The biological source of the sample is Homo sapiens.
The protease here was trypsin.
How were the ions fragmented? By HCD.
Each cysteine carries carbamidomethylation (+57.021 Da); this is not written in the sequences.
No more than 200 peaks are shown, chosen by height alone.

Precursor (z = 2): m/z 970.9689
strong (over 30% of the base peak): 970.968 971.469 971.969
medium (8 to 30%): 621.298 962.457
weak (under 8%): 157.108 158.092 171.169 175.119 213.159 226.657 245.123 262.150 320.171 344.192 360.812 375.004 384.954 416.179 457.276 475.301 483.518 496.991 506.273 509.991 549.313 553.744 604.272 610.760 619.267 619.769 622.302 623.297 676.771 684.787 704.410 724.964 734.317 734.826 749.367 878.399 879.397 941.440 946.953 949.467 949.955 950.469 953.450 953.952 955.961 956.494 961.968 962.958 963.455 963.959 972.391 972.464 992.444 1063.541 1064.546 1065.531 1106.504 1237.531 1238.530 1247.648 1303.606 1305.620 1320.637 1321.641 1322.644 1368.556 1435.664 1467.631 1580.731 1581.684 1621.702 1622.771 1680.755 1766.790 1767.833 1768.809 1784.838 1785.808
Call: RYSVDQENNMMVLVSR - firm
Explained intensity: 97%
Bonds covered: 14 of 15
Species: Homo sapiens
Observed mass: 1939.923 Da
Marked peaks:
y1: 175.12
y2: 262.15
y6: 704.41
y9: 1063.54
y11: 1320.64
y12: 1435.66
y15: 1784.84
b2: 320.17
b4: 506.27
b5: 621.30
b6: 749.37
b7: 878.40
b8: 992.44
b9++: 553.74
b10: 1237.53
b10++: 619.27
b11: 1368.56
b11++: 684.79
b12: 1467.63
b12++: 734.32
b13: 1580.73
y1-H2O: 157.11
y1-NH3: 158.09
y2-NH3: 245.12
y3-NH3: 344.19
y4-NH3: 457.28
y11-NH3: 1303.61
b5-NH3: 604.27
b10-NH3++: 610.76
precursor-H2O++: 961.97
precursor-NH3++: 962.46
precursor++: 970.97
internal-VL: 213.16
b10++ iso1: 619.77
b5 iso1: 622.30
b7 iso1: 879.40
precursor-NH3++ iso1: 962.96
precursor-NH3++ iso2: 963.46
precursor-NH3++ iso3: 963.96
precursor++ iso1: 971.47
precursor++ iso2: 971.97
precursor++ iso3: 972.46
y9 iso1: 1064.55
b10 iso1: 1238.53
y11 iso1: 1321.64
y11 iso2: 1322.64